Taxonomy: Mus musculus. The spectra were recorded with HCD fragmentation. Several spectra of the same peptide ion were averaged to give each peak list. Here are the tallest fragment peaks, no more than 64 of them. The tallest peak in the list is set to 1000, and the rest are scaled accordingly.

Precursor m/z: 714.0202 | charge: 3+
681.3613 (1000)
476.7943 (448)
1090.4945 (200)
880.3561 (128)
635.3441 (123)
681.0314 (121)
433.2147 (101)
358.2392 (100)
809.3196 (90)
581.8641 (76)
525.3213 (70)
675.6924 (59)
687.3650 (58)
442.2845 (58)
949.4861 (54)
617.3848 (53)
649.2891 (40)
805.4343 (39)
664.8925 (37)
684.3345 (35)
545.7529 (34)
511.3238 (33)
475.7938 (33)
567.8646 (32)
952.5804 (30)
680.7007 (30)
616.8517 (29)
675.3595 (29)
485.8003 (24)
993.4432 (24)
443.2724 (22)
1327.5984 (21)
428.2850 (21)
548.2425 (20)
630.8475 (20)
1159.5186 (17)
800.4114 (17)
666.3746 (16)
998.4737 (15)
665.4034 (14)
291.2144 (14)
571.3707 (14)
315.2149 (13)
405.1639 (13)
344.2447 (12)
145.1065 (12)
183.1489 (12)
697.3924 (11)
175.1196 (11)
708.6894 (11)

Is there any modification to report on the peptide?
Yes. The peptide carries the following: an iTRAQ 4-plex tag on the N-terminus, an iTRAQ 4-plex tag on K4, phosphorylation on S7 and carbamidomethylation on C11.

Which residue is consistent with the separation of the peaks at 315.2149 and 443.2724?
The gap is 128.0575, which matches glutamine (Q), residue mass 128.0586.

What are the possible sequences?
[+144.1021]-GLQK[+144.1021]PAS[+79.9663]PLAC[+57.0215]TDGNSR
Probability correct: 99%

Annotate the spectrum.
y1 175.12
y4 433.21
y5 548.24
y6 649.29
y7 809.32
y7++ 405.16
y8 880.36
y9 993.44
y10 1090.49
y10++ 545.75
b2 315.21
b3 443.27
b4++ 358.24
b6++ 442.28
b9++ 630.85
b10++ 666.37
y11-H3PO4 1159.52
y13-H3PO4 1327.60
y14-H3PO4++ 800.41
b7-H3PO4 952.58
b7-H3PO4++ 476.79
b8-H3PO4++ 525.32
b9-H3PO4++ 581.86
b10-H3PO4++ 617.38
b11-H3PO4++ 697.39
b13-H3PO4++ 805.43
p-H3PO4+++ 681.36
cleaved tag 145.11